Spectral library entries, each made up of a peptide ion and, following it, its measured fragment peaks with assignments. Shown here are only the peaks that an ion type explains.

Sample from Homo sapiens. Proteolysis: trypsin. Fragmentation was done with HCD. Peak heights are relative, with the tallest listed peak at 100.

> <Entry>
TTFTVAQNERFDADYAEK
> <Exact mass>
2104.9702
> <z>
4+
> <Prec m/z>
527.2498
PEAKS
{120.081, 100}[imm. F] {136.076, 93}[imm. Y] {129.102, 78}[y_1-H2O] {147.112, 74}[y_1] {679.303, 73}[y_11(2+)]
{130.086, 59}[y_1-NH3] {173.128, 46}[int TV-CO] {258.143, 37}[y_2-H2O] {743.330, 36}[y_12(2+)] {433.204, 33}[b_4-H2O]
{734.823, 31}[y_12-NH3(2+)] {510.258, 31}[y_4] {101.071, 31}[imm. Q] {779.355, 29}[y_13(2+) 13C] {203.102, 29}[b_2]
{102.055, 28}[imm. E] {451.220, 22}[b_4] {249.123, 22}[int TF] {175.107, 21}[a_2] {276.155, 21}[y_2]
{532.274, 21}[b_5-H2O] {778.847, 21}[y_13(2+)] {221.128, 20}[int TF-CO] {201.122, 20}[int TV] {332.159, 19}[b_3-H2O]
{185.091, 19}[b_2-H2O] {622.275, 18}[y_10(2+)]
Reliability: high, 99%

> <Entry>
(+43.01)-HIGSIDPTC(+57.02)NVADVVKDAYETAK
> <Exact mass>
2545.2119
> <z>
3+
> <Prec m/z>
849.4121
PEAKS
{181.072, 100}[b_1] {153.077, 59}[a_1] {1309.660, 59}[y_12] {925.461, 40}[y_8] {940.954, 38}[y_17(2+)]
{294.156, 33}[b_2] {1024.535, 31}[y_9] {797.366, 30}[y_7] {666.319, 29}[b_6] {129.102, 27}[y_1-H2O]
{1238.627, 26}[y_11] {682.340, 21}[y_6] {319.197, 21}[y_3] {147.113, 20}[y_1] {218.150, 19}[y_2]
{572.248, 17}[int PTC(+57.02)NV] {133.043, 16}[imm. C(cam)] {448.239, 15}[y_4] {1123.598, 15}[y_10] {998.471, 14}[y_18(2+)]
{473.180, 13}[int PTC(+57.02)N] {611.302, 12}[y_5] {275.081, 11}[int C(+57.02)N]
Reliability: high, 99%